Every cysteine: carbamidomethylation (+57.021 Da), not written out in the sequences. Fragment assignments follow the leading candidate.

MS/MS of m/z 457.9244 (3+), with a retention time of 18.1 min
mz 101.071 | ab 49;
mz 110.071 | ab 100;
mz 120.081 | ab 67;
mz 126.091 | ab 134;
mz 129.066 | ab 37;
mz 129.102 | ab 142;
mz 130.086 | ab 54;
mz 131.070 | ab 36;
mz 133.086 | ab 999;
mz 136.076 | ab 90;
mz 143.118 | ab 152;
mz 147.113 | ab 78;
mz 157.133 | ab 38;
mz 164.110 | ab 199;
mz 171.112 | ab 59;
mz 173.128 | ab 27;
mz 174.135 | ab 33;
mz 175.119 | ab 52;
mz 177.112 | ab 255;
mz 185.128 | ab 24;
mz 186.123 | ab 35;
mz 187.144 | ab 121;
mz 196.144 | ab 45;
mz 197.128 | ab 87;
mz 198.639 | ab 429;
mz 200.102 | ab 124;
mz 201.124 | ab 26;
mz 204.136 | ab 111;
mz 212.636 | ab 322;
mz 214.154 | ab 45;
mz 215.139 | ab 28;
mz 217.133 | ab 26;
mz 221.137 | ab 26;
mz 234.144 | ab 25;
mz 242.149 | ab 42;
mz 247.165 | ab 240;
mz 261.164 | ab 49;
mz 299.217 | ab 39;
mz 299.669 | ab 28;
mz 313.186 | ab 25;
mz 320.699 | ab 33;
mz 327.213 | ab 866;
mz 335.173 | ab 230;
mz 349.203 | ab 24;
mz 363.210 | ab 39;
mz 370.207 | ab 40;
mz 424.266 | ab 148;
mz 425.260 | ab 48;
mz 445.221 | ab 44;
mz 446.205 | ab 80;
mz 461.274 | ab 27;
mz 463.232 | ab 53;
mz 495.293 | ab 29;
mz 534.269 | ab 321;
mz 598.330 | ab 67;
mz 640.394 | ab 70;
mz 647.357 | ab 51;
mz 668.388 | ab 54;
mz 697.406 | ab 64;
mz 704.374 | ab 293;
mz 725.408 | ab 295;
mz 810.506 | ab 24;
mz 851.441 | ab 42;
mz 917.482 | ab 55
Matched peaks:
b2	327.21
b3^2+	212.64
y5	534.27
b6	725.41
y7	704.37
y3	335.17
b2^2+	164.11
immonium K(ac)	143.12
b3	424.27
y1-H2O	129.10
immonium K(ac)-NH3	126.09
internal AQ	200.10
y2	204.14
y4-NH3	446.21
y1	147.11
a5	640.39
immonium F	120.08
internal GI	171.11
b5	668.39
y1-NH3	130.09
y4	463.23
y6	647.36
immonium Q	101.07
b4^2+	261.16
y4-H2O	445.22
internal GIA	242.15
y8	851.44
internal GIAQ	370.21
b6^2+	363.21
a2	299.22
internal IA-CO	157.13
y2-H2O	186.12
internal IAQ	313.19
internal IA	185.13
Putative IDs:
1) RK[+42.0106]PPFGIAQMGK | high
PTMs: acetylation on K2
Explained intensity: 58%
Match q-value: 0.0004
Measured neutral mass: 1370.751 Da
Order not shown by the fragments: R1-K2

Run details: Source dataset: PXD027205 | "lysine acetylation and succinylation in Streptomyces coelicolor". The analysed material came from Streptomyces coelicolor. Recorded for this sample: strain: M145; material: mycelium cells; medium: TSB with 50 mM glucose; time: log phase, 2 days. The digest was prepared with trypsin. Fragment spectra were generated by HCD and measured on Q Exactive HF-X.